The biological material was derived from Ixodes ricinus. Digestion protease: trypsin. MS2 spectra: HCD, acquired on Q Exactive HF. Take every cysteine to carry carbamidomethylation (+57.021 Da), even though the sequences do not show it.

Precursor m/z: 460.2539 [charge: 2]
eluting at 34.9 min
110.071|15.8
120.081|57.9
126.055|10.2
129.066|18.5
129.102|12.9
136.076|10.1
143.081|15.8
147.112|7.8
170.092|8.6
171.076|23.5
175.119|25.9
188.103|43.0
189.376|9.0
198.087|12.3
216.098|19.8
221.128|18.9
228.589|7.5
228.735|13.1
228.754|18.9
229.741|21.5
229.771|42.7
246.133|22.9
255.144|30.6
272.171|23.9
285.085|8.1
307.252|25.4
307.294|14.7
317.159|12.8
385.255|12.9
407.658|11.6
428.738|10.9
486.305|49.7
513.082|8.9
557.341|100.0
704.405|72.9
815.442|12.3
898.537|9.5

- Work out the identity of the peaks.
  175.12 -> y1; 272.17 -> y2; 385.26 -> y3; 486.31 -> y4; 557.34 -> y5; 704.41 -> y6; 216.10 -> b2; 255.14 -> y2-NH3; 198.09 -> b2-H2O; 188.10 -> a2; 120.08 -> F immonium

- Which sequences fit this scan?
  - NTFATLPR 0.99

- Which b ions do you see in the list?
  b2.